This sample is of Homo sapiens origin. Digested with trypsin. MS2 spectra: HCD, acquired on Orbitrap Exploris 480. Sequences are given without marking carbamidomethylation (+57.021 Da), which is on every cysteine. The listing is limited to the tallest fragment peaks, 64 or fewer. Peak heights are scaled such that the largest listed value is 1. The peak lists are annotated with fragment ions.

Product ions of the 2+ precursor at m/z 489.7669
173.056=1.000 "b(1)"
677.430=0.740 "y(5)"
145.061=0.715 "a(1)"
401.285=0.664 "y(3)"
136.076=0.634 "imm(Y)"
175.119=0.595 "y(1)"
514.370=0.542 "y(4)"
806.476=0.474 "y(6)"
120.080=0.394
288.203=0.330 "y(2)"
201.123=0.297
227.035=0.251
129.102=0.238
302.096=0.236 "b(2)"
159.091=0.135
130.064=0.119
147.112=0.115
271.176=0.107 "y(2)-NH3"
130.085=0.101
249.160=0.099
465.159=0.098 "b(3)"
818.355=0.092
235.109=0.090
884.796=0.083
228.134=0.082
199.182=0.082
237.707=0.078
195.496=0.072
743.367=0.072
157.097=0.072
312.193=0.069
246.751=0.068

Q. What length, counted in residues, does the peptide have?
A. Number of residues: 7.

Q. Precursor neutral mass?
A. 977.519 Da, obtained as 2 × (m/z − 1.00728).

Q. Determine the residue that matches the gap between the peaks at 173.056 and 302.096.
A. They sit 129.040 apart, and that matches glutamate (E) (residue mass 129.043).

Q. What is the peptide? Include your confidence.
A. [Carbamyl]-EEYLLLR (high, 90%)

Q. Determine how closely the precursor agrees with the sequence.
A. The expected m/z is 489.7664, making the error +1.1 ppm.

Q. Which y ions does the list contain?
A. y1, y2, y3, y4, y5 and y6.